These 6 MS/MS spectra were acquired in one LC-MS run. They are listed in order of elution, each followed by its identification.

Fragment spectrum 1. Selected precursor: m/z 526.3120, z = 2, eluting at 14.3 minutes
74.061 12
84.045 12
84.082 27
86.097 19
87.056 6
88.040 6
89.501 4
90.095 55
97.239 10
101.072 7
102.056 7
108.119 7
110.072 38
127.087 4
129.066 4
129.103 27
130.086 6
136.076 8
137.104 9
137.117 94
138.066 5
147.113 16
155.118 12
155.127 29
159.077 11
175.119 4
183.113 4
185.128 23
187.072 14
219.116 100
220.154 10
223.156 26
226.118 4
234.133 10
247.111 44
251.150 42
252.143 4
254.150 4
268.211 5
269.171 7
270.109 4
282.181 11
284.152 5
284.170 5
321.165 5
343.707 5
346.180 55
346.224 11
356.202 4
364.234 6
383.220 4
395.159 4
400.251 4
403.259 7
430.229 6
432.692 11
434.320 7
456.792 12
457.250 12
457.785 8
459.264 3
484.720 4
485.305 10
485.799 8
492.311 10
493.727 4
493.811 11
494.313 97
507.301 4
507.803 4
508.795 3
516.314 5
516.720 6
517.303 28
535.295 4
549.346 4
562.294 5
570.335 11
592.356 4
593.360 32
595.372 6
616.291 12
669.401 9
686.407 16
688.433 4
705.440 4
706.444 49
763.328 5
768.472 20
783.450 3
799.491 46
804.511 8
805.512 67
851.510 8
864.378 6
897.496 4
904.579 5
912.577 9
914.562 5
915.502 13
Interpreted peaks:
- y1 +K(+8.01), 155.127
- y2 +N, 269.171
- y3 +S, 356.202
- y4 +T, 457.250
- y5 +L, 570.335
- y6 +V, 669.401
- y7 +V, 768.472
- y8 +M(+15.99), 915.502
- b2 +K(+8.01)M(+15.99), 284.152
- b3 +V, 383.220
- b5 +VL, 595.372
- b7 +TS, 783.450
- b8 +N, 897.496
- y1-H2O, 137.117
- y2-NH3, 252.143
- y8-CH4SO, 851.510
- b2-CH4SO, 220.154
- prec-CH4SO++, 494.313
- prec-H2O++, 517.303
- Imm-T, 74.061
- Imm-L/I, 86.097
- Imm-N, 87.056
ID: K(+8.01)M(+15.99)VVLTSNK(+8.01) (prob. 90%)

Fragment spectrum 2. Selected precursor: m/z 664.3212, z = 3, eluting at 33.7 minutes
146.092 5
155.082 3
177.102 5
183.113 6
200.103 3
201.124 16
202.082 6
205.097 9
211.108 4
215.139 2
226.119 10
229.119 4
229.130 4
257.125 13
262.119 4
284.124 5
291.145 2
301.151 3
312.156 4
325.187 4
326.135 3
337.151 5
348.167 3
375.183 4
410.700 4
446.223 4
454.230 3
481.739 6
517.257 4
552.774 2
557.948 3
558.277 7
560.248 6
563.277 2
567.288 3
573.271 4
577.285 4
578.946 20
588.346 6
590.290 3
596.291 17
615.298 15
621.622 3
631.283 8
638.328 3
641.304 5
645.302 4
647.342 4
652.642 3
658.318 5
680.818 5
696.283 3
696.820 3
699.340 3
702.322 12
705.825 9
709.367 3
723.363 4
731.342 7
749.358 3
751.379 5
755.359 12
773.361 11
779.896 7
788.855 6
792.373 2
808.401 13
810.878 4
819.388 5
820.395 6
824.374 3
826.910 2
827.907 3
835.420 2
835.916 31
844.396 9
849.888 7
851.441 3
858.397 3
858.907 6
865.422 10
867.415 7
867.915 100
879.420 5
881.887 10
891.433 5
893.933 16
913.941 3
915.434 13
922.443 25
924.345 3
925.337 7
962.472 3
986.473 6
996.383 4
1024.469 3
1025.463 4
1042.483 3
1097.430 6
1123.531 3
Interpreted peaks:
- y5, 588.346
- y13++, 751.379
- y14++ +G, 779.896
- y15++ +G, 808.401
- y17++ +GG, 865.422
- y17+++, 577.285
- y18++ +G, 893.933
- y18+++, 596.291
- y19++ +G, 922.443
- y19+++, 615.298
- b2 +FG, 205.097
- b3 +G, 262.119
- b18++, 858.397
- y16-H2O++, 827.907
- b18-NH3++, 849.888
- a2, 177.102
- prec-H2O+++, 658.318
ID: FGGGGGGGDYHGIRN(+0.98)GRVEK (prob. 85%); else none of these (prob. 15%)

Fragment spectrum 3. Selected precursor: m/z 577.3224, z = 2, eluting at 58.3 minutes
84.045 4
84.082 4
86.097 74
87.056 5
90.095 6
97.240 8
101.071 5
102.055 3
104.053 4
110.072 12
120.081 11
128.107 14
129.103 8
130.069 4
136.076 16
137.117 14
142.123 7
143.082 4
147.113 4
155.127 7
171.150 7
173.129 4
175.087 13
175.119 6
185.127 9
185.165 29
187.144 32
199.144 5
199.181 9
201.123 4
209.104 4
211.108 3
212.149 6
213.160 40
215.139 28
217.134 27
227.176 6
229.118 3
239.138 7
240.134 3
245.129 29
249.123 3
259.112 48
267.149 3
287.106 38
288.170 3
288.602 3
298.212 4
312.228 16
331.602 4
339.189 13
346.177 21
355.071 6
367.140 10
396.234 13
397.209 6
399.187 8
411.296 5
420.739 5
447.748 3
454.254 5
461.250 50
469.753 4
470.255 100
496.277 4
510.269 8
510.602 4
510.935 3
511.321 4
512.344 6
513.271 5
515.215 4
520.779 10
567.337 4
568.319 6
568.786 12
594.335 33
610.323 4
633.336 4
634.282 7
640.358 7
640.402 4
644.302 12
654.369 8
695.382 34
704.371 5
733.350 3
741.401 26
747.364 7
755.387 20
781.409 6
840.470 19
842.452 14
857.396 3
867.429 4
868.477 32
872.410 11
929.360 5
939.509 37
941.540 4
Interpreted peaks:
- y1 +K(+8.01), 155.127
- y4 +PGS, 396.234
- y6 +PT, 594.335
- y7 +T, 695.382
- y8 +F, 842.452
- y9 +P, 939.509
- y9++, 470.255
- y10++ +T, 520.779
- b2 +IT, 215.139
- y1-H2O, 137.117
- y7-H2O++, 339.189
- y9-H2O++, 461.250
- a2, 187.144
- prec-H2O++, 568.319
- internal-TPF, 346.177
- internal-TPTP, 397.209
- Imm-L/I, 86.097
- Imm-F, 120.081
ID: ITPFTPTPGSK(+8.01) (prob. 99%)

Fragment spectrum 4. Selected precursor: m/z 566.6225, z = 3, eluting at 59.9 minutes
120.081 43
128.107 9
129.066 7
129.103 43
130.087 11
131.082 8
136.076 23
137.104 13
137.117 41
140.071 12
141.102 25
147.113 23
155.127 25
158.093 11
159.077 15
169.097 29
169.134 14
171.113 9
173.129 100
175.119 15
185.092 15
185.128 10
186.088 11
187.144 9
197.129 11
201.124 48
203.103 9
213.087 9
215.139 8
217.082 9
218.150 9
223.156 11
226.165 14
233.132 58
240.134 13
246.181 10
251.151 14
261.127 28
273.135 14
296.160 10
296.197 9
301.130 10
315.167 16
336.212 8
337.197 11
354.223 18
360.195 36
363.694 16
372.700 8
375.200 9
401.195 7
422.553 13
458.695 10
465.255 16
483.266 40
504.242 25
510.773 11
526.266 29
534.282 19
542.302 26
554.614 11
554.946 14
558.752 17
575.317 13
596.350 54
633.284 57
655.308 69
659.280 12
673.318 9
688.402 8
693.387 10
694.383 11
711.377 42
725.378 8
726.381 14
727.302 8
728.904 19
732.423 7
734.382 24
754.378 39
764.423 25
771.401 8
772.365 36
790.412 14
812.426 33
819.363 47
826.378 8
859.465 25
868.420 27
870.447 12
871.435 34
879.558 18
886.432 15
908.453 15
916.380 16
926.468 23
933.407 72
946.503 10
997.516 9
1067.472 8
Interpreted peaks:
- y1 +K(+8.01), 155.127
- y2 +A, 226.165
- y3 +Q, 354.223
- y4 +E, 483.266
- y5 +L, 596.350
- y6 +D, 711.377
- y7 +T, 812.426
- y8 +N, 926.468
- y12++, 734.382
- b5, 673.318
- b7 +VN, 886.432
- b13++, 772.365
- y1-H2O, 137.117
- y3-H2O, 336.212
- y3-NH3, 337.197
- y4-H2O, 465.255
- y4-H2O++, 233.132
- y8-H2O, 908.453
- y12-H2O++, 725.378
- b2-H2O, 213.087
- b4-H2O, 526.266
- b5-H2O, 655.308
- b6-H2O, 754.378
- b7-H2O, 868.420
- a2, 203.103
- internal-VNT, 315.167
- Imm-F, 120.081
ID: ETFR(+10.01)EVNTDLEQAK(+8.01) (prob. 99%)

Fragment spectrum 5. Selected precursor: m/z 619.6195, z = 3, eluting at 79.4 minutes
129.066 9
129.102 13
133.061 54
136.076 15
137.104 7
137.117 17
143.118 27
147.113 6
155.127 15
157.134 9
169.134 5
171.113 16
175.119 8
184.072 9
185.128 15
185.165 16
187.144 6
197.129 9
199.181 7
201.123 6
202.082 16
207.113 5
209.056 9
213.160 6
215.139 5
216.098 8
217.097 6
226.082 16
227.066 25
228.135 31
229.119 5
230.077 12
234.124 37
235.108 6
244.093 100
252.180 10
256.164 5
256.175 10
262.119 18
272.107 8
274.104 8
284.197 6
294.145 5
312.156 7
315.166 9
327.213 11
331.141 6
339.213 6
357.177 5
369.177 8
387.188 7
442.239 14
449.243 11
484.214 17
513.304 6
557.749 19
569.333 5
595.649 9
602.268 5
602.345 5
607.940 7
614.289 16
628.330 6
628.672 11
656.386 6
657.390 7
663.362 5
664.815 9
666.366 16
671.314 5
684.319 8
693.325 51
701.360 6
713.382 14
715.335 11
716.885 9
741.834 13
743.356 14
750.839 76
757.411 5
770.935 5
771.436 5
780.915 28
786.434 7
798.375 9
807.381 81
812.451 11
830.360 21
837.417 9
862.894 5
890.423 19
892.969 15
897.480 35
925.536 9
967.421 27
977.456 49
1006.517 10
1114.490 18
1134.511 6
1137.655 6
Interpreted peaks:
- y1 +K(+8.01), 155.127
- y2 +T, 256.175
- y3 +A, 327.213
- y4 +D, 442.239
- y7 +SAD, 715.335
- y8 +D, 830.360
- y9 +H, 967.421
- y9++, 484.214
- y10 +F, 1114.490
- y10++, 557.749
- y11++ +L, 614.289
- y12++ +T, 664.815
- y13++ +G, 693.325
- y14++ +D, 750.839
- y15++ +L, 807.381
- b2 +DQ, 244.093
- b3 +L, 357.177
- b7, 743.356
- b8 +F, 890.423
- y1-H2O, 137.117
- y13-H2O++, 684.319
- y14-H2O++, 741.834
- y15-H2O++, 798.375
- y16-NH3++, 862.894
- b2-H2O, 226.082
- b2-NH3, 227.066
- a2, 216.098
- internal-TL-CO, 187.144
- internal-TL-H2O, 197.129
- internal-LD-CO, 201.123
- internal-TL, 215.139
- internal-LD, 229.119
- internal-DGT, 274.104
- internal-LDGT, 387.188
ID: DQLDGTLFHDSADDATK(+8.01) (prob. 99%)

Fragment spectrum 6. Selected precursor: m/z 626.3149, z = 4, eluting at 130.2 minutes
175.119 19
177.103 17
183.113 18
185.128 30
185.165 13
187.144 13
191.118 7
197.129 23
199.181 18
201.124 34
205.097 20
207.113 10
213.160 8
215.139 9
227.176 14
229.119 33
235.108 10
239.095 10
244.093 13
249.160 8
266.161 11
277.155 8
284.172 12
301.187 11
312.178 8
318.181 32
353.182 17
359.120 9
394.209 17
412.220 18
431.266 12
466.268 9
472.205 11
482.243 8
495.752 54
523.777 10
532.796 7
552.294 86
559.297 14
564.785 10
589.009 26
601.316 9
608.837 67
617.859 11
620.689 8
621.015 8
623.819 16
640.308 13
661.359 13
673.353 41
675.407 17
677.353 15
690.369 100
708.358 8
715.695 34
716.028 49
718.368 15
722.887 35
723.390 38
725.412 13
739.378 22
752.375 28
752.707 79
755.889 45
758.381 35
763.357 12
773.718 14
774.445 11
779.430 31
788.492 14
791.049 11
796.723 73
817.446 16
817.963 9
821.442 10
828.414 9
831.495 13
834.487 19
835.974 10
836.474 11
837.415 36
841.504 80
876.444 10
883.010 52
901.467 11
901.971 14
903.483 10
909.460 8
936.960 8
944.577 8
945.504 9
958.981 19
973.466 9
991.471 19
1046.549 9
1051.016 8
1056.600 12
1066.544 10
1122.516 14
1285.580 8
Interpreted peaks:
- y1 +R, 175.119
- y8++, 495.752
- y9++ +I, 552.294
- y10++ +L, 608.837
- y11++ +Y, 690.369
- y12++ +M, 755.889
- y13++ +Y, 837.415
- y14++ +K, 901.467
- y14+++, 601.316
- y15++ +D, 958.981
- y16+++ +L, 677.353
- y17+++ +D, 715.695
- y18+++ +Q, 758.381
- y19+++ +D, 796.723
- b2 +LD, 229.119
- b4 +QD, 472.205
- b7 +LDK, 828.414
- b8 +Y, 991.471
- b9 +M, 1122.516
- b10 +Y, 1285.580
- b8-H2O, 973.466
- a2, 201.124
- internal-DQD, 359.120
- y17+++ isotope, 716.028
- y14++ isotope, 901.971
ID: LDQDLDKYMYLISLSERNER with an M+1 precursor (prob. 99%)

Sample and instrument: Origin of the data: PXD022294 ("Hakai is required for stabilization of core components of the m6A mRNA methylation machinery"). Sample organism: Drosophila melanogaster. Sample conditions: strain: S2R+; material: cells; silac mix: Hakai knockdown (heavy) vs lacZ control knockdown (light), forward. Proteins were subjected to digestion with trypsin. The fragmentation method was HCD, and the measurements were made on Q Exactive Plus.